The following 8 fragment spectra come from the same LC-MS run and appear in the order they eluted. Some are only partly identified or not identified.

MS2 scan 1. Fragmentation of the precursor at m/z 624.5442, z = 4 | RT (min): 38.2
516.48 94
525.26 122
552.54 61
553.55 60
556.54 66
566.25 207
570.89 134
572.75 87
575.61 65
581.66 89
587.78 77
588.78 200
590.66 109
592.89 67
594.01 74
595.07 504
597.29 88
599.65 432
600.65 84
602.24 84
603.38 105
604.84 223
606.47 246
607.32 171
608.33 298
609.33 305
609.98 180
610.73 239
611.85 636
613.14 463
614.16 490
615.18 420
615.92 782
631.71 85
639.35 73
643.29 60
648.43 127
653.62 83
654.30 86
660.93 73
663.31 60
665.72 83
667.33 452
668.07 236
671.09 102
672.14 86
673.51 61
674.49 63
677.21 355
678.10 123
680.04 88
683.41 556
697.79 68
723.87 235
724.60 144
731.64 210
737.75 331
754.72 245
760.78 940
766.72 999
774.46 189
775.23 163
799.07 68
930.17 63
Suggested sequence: TPSYSTSSHTIASGGNYTEHNKR
Confidence: near certain, 99%
Molecular formula: C104H159N33O39
Theoretical neutral mass: 2494.1473 Da
Matched intensity: 12%
Bonds covered: 5 of 22
Observed mass: 2494.148 Da
Stretches of unproven order: T1-T10, G14-T18, E19-R23
Interpreted peaks:
516.48 94 n/a
525.26 122 b10++
552.54 61 n/a
553.55 60 n/a
556.54 66 n/a
566.25 207 n/a
570.89 134 n/a
572.75 87 n/a
575.61 65 n/a
581.66 89 n/a
587.78 77 n/a
588.78 200 n/a
590.66 109 n/a
592.89 67 n/a
594.01 74 n/a
595.07 504 n/a
597.29 88 n/a
599.65 432 n/a
600.65 84 n/a
602.24 84 n/a
603.38 105 n/a
604.84 223 n/a
606.47 246 n/a
607.32 171 n/a
608.33 298 n/a
609.33 305 n/a
609.98 180 n/a
610.73 239 n/a
611.85 636 n/a
613.14 463 n/a
614.16 490 n/a
615.18 420 n/a
615.92 782 n/a
631.71 85 y11++
639.35 73 n/a
643.29 60 n/a
648.43 127 n/a
653.62 83 n/a
654.30 86 n/a
660.93 73 b13++
663.31 60 n/a
665.72 83 n/a
667.33 452 y12++
668.07 236 n/a
671.09 102 n/a
672.14 86 n/a
673.51 61 n/a
674.49 63 n/a
677.21 355 n/a
678.10 123 n/a
680.04 88 n/a
683.41 556 y5+
697.79 68 n/a
723.87 235 y13++
724.60 144 n/a
731.64 210 n/a
737.75 331 n/a
754.72 245 n/a
760.78 940 n/a
766.72 999 n/a
774.46 189 y14++ or b22+++
775.23 163 n/a
799.07 68 n/a
930.17 63 n/a

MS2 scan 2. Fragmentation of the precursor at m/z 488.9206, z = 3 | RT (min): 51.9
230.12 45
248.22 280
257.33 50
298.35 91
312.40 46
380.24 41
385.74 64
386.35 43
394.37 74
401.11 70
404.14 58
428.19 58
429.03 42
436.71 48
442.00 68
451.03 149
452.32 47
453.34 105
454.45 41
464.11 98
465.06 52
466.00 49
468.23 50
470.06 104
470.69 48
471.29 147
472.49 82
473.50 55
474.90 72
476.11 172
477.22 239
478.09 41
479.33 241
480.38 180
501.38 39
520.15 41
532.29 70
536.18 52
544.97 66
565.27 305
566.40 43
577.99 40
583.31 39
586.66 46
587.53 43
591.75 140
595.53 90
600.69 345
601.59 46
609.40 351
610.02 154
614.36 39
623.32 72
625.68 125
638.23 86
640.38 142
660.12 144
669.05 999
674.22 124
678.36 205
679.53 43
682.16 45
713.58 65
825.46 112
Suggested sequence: KSWTHFITSETK
Confidence: near certain, 99%
Molecular formula: C67H101N17O20
Theoretical neutral mass: 1463.7409 Da
Matched intensity: 45%
Bonds covered: 8 of 11
Observed mass: 1463.740 Da
Stretches of unproven order: T4-H5, S9-E10, T11-K12
Interpreted peaks:
230.12 45 y2-H2O+
248.22 280 y2+
257.33 50 n/a
298.35 91 n/a
312.40 46 n/a
380.24 41 n/a
385.74 64 n/a
386.35 43 n/a
394.37 74 n/a
401.11 70 n/a
404.14 58 n/a
428.19 58 n/a
429.03 42 n/a
436.71 48 n/a
442.00 68 n/a
451.03 149 b7++
452.32 47 n/a
453.34 105 n/a
454.45 41 n/a
464.11 98 y4+
465.06 52 n/a
466.00 49 n/a
468.23 50 n/a
470.06 104 n/a
470.69 48 n/a
471.29 147 n/a
472.49 82 n/a
473.50 55 n/a
474.90 72 n/a
476.11 172 n/a
477.22 239 n/a
478.09 41 n/a
479.33 241 n/a
480.38 180 n/a
501.38 39 b8++
520.15 41 n/a
532.29 70 y9++
536.18 52 n/a
544.97 66 n/a
565.27 305 y5+
566.40 43 y5+ M+1
577.99 40 n/a
583.31 39 n/a
586.66 46 n/a
587.53 43 n/a
591.75 140 n/a
595.53 90 n/a
600.69 345 n/a
601.59 46 n/a
609.40 351 b10++
610.02 154 n/a
614.36 39 n/a
623.32 72 b5-NH3+
625.68 125 y10++
638.23 86 n/a
640.38 142 b5+
660.12 144 b11++ or y11-H2O++
669.05 999 y11++
674.22 124 n/a
678.36 205 y6+
679.53 43 y6+ M+1
682.16 45 n/a
713.58 65 n/a
825.46 112 y7+

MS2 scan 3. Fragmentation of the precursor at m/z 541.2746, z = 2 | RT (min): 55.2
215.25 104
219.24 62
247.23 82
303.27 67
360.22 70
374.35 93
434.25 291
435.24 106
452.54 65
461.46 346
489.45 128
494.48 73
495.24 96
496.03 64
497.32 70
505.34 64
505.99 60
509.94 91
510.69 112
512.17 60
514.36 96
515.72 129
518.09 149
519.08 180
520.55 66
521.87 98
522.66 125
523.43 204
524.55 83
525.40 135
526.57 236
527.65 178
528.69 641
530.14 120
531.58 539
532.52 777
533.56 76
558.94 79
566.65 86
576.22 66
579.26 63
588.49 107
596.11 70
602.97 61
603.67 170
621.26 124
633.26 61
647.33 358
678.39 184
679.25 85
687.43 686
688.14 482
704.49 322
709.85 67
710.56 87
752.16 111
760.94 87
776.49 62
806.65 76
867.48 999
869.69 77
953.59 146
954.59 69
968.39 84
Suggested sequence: ITYGWSAGAR
Confidence: near certain, 99%
Molecular formula: C49H72N14O14
Theoretical neutral mass: 1080.5352 Da
Matched intensity: 34%
Bonds covered: 7 of 9
Observed mass: 1080.535 Da
Stretches of unproven order: G8-R10
Interpreted peaks:
215.25 104 b2+
219.24 62 n/a
247.23 82 n/a
303.27 67 y3+
360.22 70 b3-H2O+
374.35 93 y4+
434.25 291 y8++
435.24 106 n/a
452.54 65 n/a
461.46 346 y5+
489.45 128 n/a
494.48 73 n/a
495.24 96 n/a
496.03 64 n/a
497.32 70 n/a
505.34 64 n/a
505.99 60 n/a
509.94 91 n/a
510.69 112 n/a
512.17 60 n/a
514.36 96 n/a
515.72 129 n/a
518.09 149 n/a
519.08 180 n/a
520.55 66 n/a
521.87 98 n/a
522.66 125 n/a
523.43 204 n/a
524.55 83 n/a
525.40 135 n/a
526.57 236 n/a
527.65 178 n/a
528.69 641 n/a
530.14 120 n/a
531.58 539 n/a
532.52 777 precursor-H2O++
533.56 76 n/a
558.94 79 n/a
566.65 86 n/a
576.22 66 n/a
579.26 63 n/a
588.49 107 n/a
596.11 70 n/a
602.97 61 n/a
603.67 170 n/a
621.26 124 b5+
633.26 61 n/a
647.33 358 y6+
678.39 184 n/a
679.25 85 n/a
687.43 686 n/a
688.14 482 n/a
704.49 322 y7+
709.85 67 n/a
710.56 87 n/a
752.16 111 n/a
760.94 87 n/a
776.49 62 n/a
806.65 76 n/a
867.48 999 y8+
869.69 77 n/a
953.59 146 n/a
954.59 69 n/a
968.39 84 y9+

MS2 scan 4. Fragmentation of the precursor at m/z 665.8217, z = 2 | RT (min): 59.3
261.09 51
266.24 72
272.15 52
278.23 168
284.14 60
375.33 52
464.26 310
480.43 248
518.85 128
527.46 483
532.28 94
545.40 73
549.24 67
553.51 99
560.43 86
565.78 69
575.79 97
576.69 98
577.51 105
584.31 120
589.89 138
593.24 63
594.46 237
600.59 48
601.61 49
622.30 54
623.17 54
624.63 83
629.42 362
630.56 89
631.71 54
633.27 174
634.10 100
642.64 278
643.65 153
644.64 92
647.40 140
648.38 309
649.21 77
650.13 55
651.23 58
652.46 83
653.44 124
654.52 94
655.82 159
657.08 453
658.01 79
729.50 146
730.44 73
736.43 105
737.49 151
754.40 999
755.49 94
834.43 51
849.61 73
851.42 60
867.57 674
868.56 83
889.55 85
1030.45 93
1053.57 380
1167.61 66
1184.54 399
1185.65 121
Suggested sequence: YNWIC[+57.0215]NPVHK
Confidence: near certain, 99%
Molecular formula: C61H87N17O15S
Theoretical neutral mass: 1329.6288 Da
Matched intensity: 55%
Bonds covered: 7 of 9
Observed mass: 1329.629 Da
Stretches of unproven order: Y1-N2, P7-V8
Interpreted peaks:
261.09 51 b2-NH3+
266.24 72 y2-H2O+
272.15 52 n/a
278.23 168 b2+
284.14 60 y2+
375.33 52 n/a
464.26 310 b3+
480.43 248 y4+
518.85 128 n/a
527.46 483 y8++
532.28 94 n/a
545.40 73 n/a
549.24 67 n/a
553.51 99 n/a
560.43 86 b4-NH3+
565.78 69 n/a
575.79 97 n/a
576.69 98 n/a
577.51 105 b4+ or y5-NH3+
584.31 120 n/a
589.89 138 n/a
593.24 63 n/a
594.46 237 y5+
600.59 48 n/a
601.61 49 n/a
622.30 54 n/a
623.17 54 n/a
624.63 83 n/a
629.42 362 n/a
630.56 89 n/a
631.71 54 n/a
633.27 174 n/a
634.10 100 n/a
642.64 278 n/a
643.65 153 n/a
644.64 92 n/a
647.40 140 n/a
648.38 309 n/a
649.21 77 n/a
650.13 55 n/a
651.23 58 n/a
652.46 83 n/a
653.44 124 n/a
654.52 94 n/a
655.82 159 n/a
657.08 453 precursor-H2O++
658.01 79 n/a
729.50 146 n/a
730.44 73 n/a
736.43 105 y6-H2O+
737.49 151 b5+
754.40 999 y6+
755.49 94 y6+ M+1
834.43 51 b6-NH3+
849.61 73 y7-H2O+
851.42 60 b6+
867.57 674 y7+
868.56 83 y7+ M+1
889.55 85 n/a
1030.45 93 n/a
1053.57 380 y8+
1167.61 66 n/a
1184.54 399 b9+
1185.65 121 b9+ M+1

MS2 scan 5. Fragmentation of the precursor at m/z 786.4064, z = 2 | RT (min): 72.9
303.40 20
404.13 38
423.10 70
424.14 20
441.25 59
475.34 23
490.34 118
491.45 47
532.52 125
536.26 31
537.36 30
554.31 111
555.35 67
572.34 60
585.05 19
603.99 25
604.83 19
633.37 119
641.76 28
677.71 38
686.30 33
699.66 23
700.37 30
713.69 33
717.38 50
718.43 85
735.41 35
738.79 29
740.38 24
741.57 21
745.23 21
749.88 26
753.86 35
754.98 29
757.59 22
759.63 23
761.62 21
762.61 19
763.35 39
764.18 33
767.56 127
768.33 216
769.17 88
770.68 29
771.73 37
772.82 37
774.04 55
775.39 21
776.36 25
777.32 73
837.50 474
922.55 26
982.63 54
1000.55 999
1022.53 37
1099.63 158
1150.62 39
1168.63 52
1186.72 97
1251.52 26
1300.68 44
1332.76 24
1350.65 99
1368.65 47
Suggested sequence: ISANSVYGFTGATVGK
Confidence: near certain, 99%
Molecular formula: C70H110N18O23
Theoretical neutral mass: 1570.7991 Da
Matched intensity: 60%
Bonds covered: 9 of 15
Observed mass: 1570.798 Da
Stretches of unproven order: I1-A3, G8-F9, A12-V14, G15-K16
Interpreted peaks:
303.40 20 n/a
404.13 38 n/a
423.10 70 n/a
424.14 20 n/a
441.25 59 n/a
475.34 23 y5+
490.34 118 n/a
491.45 47 n/a
532.52 125 y6+
536.26 31 n/a
537.36 30 n/a
554.31 111 b6-H2O+
555.35 67 n/a
572.34 60 b6+
585.05 19 n/a
603.99 25 n/a
604.83 19 n/a
633.37 119 y7+
641.76 28 n/a
677.71 38 n/a
686.30 33 n/a
699.66 23 n/a
700.37 30 n/a
713.69 33 n/a
717.38 50 b7-H2O+
718.43 85 b7-NH3+
735.41 35 b7+
738.79 29 n/a
740.38 24 n/a
741.57 21 n/a
745.23 21 n/a
749.88 26 n/a
753.86 35 n/a
754.98 29 n/a
757.59 22 n/a
759.63 23 n/a
761.62 21 n/a
762.61 19 n/a
763.35 39 y8-NH3+
764.18 33 n/a
767.56 127 n/a
768.33 216 n/a
769.17 88 n/a
770.68 29 n/a
771.73 37 n/a
772.82 37 n/a
774.04 55 n/a
775.39 21 b8-NH3+
776.36 25 n/a
777.32 73 n/a
837.50 474 y9+
922.55 26 b9-NH3+
982.63 54 y10-H2O+
1000.55 999 y10+
1022.53 37 b10-H2O+
1099.63 158 y11+
1150.62 39 b12-H2O+
1168.63 52 n/a
1186.72 97 y12+
1251.52 26 n/a
1300.68 44 y13+
1332.76 24 n/a
1350.65 99 b14-H2O+
1368.65 47 b14+

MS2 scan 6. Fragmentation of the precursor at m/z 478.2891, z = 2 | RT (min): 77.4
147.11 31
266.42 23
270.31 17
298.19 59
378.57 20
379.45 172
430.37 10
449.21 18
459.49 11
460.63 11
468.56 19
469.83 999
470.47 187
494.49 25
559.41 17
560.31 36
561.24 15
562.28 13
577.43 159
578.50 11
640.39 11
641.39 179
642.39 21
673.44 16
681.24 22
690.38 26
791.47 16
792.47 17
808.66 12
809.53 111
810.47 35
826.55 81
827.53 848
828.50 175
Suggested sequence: KHVVPTFK
Confidence: toss-up, 50%
Observed mass: 954.564 Da
Interpreted peaks:
147.11 31 y1+
266.42 23 n/a
270.31 17 n/a
298.19 59 n/a
378.57 20 n/a
379.45 172 n/a
430.37 10 n/a
449.21 18 n/a
459.49 11 n/a
460.63 11 n/a
468.56 19 n/a
469.83 999 n/a
470.47 187 n/a
494.49 25 n/a
559.41 17 n/a
560.31 36 n/a
561.24 15 n/a
562.28 13 n/a
577.43 159 n/a
578.50 11 n/a
640.39 11 n/a
641.39 179 n/a
642.39 21 n/a
673.44 16 n/a
681.24 22 n/a
690.38 26 y6+
791.47 16 n/a
792.47 17 n/a
808.66 12 n/a
809.53 111 b7+
810.47 35 n/a
826.55 81 n/a
827.53 848 y7+
828.50 175 y7+ M+1

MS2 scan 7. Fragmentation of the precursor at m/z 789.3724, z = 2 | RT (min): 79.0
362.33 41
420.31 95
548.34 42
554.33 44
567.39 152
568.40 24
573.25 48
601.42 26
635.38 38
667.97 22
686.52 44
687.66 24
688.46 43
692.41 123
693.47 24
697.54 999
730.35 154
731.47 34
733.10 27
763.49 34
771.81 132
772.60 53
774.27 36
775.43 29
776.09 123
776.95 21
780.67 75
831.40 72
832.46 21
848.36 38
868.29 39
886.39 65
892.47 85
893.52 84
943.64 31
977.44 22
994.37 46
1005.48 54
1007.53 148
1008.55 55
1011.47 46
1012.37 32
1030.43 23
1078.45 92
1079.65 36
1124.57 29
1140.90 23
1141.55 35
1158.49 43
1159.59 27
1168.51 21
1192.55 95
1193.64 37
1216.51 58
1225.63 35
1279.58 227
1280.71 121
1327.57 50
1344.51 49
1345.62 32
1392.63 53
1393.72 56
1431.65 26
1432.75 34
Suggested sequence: GQISNANYYFWSK
Confidence: near certain, 99%
Molecular formula: C74H100N18O21
Theoretical neutral mass: 1576.7310 Da
Matched intensity: 43%
Bonds covered: 10 of 12
Observed mass: 1576.730 Da
Stretches of unproven order: G1-Q2, N7-Y8
Interpreted peaks:
362.33 41 n/a
420.31 95 y3+
548.34 42 n/a
554.33 44 b6-NH3+
567.39 152 y4+
568.40 24 y4+ M+1
573.25 48 n/a
601.42 26 n/a
635.38 38 n/a
667.97 22 n/a
686.52 44 n/a
687.66 24 n/a
688.46 43 n/a
692.41 123 n/a
693.47 24 n/a
697.54 999 n/a
730.35 154 y5+
731.47 34 y5+ M+1
733.10 27 n/a
763.49 34 n/a
771.81 132 n/a
772.60 53 n/a
774.27 36 n/a
775.43 29 n/a
776.09 123 n/a
776.95 21 n/a
780.67 75 n/a
831.40 72 b8-NH3+
832.46 21 b8-NH3+ M+1
848.36 38 b8+
868.29 39 n/a
886.39 65 n/a
892.47 85 n/a
893.52 84 n/a
943.64 31 n/a
977.44 22 n/a
994.37 46 b9-NH3+
1005.48 54 n/a
1007.53 148 y7+
1008.55 55 y7+ M+1
1011.47 46 b9+
1012.37 32 b9+ M+1
1030.43 23 n/a
1078.45 92 y8+
1079.65 36 y8+ M+1
1124.57 29 n/a
1140.90 23 n/a
1141.55 35 b10-NH3+
1158.49 43 b10+
1159.59 27 b10+ M+1
1168.51 21 n/a
1192.55 95 y9+
1193.64 37 y9+ M+1
1216.51 58 n/a
1225.63 35 n/a
1279.58 227 y10+
1280.71 121 y10+ M+1
1327.57 50 b11-NH3+
1344.51 49 b11+
1345.62 32 b11+ M+1
1392.63 53 y11+
1393.72 56 y11+ M+1
1431.65 26 b12+
1432.75 34 n/a

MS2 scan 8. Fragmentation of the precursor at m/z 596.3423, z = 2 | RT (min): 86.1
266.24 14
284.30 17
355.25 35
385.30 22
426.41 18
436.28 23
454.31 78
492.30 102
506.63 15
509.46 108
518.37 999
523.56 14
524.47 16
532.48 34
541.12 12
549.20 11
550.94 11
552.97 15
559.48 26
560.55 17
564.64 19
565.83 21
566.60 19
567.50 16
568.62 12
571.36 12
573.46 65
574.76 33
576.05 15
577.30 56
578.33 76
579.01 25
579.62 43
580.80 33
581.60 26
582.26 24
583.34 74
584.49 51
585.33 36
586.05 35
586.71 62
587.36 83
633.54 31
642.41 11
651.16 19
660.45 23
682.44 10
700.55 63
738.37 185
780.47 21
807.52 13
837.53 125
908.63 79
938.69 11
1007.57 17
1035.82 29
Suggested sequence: SPVAVFVPFTK
Confidence: near certain, 99%
Molecular formula: C59H90N12O14
Theoretical neutral mass: 1190.6699 Da
Matched intensity: 28%
Bonds covered: 4 of 10
Observed mass: 1190.670 Da
Stretches of unproven order: S1-V3, F6-V7, P8-K11
Interpreted peaks:
266.24 14 n/a
284.30 17 n/a
355.25 35 b4+
385.30 22 n/a
426.41 18 n/a
436.28 23 b5-H2O+
454.31 78 b5+
492.30 102 y4+
506.63 15 n/a
509.46 108 n/a
518.37 999 n/a
523.56 14 n/a
524.47 16 n/a
532.48 34 n/a
541.12 12 n/a
549.20 11 n/a
550.94 11 n/a
552.97 15 n/a
559.48 26 n/a
560.55 17 n/a
564.64 19 n/a
565.83 21 n/a
566.60 19 n/a
567.50 16 n/a
568.62 12 n/a
571.36 12 n/a
573.46 65 n/a
574.76 33 n/a
576.05 15 n/a
577.30 56 n/a
578.33 76 n/a
579.01 25 n/a
579.62 43 n/a
580.80 33 n/a
581.60 26 n/a
582.26 24 n/a
583.34 74 b6-H2O+
584.49 51 n/a
585.33 36 n/a
586.05 35 n/a
586.71 62 n/a
587.36 83 precursor-H2O++
633.54 31 n/a
642.41 11 n/a
651.16 19 n/a
660.45 23 n/a
682.44 10 n/a
700.55 63 b7+
738.37 185 y6+
780.47 21 b8-NH3+
807.52 13 n/a
837.53 125 y7+
908.63 79 y8+
938.69 11 n/a
1007.57 17 n/a
1035.82 29 n/a

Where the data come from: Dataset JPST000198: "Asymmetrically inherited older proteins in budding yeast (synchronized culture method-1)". Sample: Saccharomyces cerevisiae. Proteins were cut into peptides with trypsin. Measured on LTQ Orbitrap. Fragment m/z values are accurate only to about 0.5.